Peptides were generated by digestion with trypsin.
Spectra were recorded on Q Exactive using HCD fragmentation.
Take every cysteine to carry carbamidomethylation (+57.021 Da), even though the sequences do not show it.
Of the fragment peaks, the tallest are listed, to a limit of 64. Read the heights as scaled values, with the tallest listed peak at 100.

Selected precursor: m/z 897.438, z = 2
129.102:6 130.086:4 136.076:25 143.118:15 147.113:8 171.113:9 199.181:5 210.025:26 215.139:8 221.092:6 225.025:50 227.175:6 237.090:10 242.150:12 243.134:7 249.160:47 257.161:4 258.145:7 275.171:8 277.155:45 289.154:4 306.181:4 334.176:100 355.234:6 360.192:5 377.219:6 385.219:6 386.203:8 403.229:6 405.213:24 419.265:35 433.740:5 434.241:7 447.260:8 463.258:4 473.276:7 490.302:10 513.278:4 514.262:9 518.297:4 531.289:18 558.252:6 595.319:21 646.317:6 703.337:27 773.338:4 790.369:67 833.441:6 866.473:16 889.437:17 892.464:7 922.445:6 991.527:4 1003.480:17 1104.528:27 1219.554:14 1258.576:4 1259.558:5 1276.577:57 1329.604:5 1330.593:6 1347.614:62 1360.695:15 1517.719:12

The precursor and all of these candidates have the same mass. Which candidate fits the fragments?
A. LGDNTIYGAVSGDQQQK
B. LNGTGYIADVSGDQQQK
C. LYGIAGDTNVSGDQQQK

Best fit: C

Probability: 0.99
Identified fragments:
129.102 y1-H2O+
130.086 y1-NH3+
136.076 imm. Y
143.118 internal GI-CO
147.113 y1+
171.113 internal GI
221.092 internal YG
242.150 internal GIA
249.160 a2+
257.161 y2-H2O+
258.145 y2-NH3+
275.171 y2+
277.155 b2+
306.181 a3+
334.176 b3+
385.219 y3-H2O+
386.203 y3-NH3+
403.229 y3+
405.213 internal YGIA
419.265 a4+
447.260 b4+
490.302 a5+
513.278 y4-H2O+
514.262 y4-NH3+
518.297 b5+
531.289 y4+
646.317 y5+
703.337 y6+
773.338 y7-NH3+
790.369 y7+
889.437 y8+
1003.480 y9+
1104.528 y10+
1219.554 y11+
1258.576 y12-H2O+
1259.558 y12-NH3+
1276.577 y12+
1329.604 y13-H2O+
1330.593 y13-NH3+
1347.614 y13+
1517.719 y15+